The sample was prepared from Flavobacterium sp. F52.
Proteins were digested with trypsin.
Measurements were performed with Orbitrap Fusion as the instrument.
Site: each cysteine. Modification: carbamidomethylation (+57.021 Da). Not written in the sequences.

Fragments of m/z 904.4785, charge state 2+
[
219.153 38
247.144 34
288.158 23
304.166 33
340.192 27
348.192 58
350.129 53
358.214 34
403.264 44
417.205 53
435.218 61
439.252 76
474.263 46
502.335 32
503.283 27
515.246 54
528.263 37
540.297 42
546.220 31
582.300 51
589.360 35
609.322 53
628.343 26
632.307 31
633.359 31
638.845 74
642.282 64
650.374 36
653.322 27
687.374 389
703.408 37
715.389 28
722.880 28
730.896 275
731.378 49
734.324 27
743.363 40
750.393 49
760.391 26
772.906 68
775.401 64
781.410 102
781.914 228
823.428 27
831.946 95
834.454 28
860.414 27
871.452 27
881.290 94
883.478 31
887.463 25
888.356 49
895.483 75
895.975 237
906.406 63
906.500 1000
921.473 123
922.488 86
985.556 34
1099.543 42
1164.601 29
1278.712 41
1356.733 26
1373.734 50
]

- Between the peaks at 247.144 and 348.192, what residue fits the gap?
  That is a gap of 101.048, so it matches threonine (T) (residue mass 101.048).

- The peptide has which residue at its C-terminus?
  That is lysine (K).

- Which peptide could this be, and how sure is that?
  FVTSPIEIAM(+15.99)NSVQKK
How sure: very high, 99%

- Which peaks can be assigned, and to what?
  219.153 -> a2 | 247.144 -> b2 | 348.192 -> b3 | 403.264 -> y3 | 417.205 -> b4-H2O | 435.218 -> b4 | 502.335 -> y4 | 582.300 -> y10++ | 589.360 -> y5 | 638.845 -> y11++ | 687.374 -> y12++ | 703.408 -> y6 | 730.896 -> y13++ | 772.906 -> y14-NH3++ | 781.410 -> y14++ | 895.483 -> precursor-H2O++ | 895.975 -> precursor-NH3++ | 921.473 -> y8 | 1356.733 -> y12-NH3 | 1373.734 -> y12

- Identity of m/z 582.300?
  Assignment for m/z 582.300: y10++, i.e. the last 10 residues (EIAMNSVQKK), charge 2+.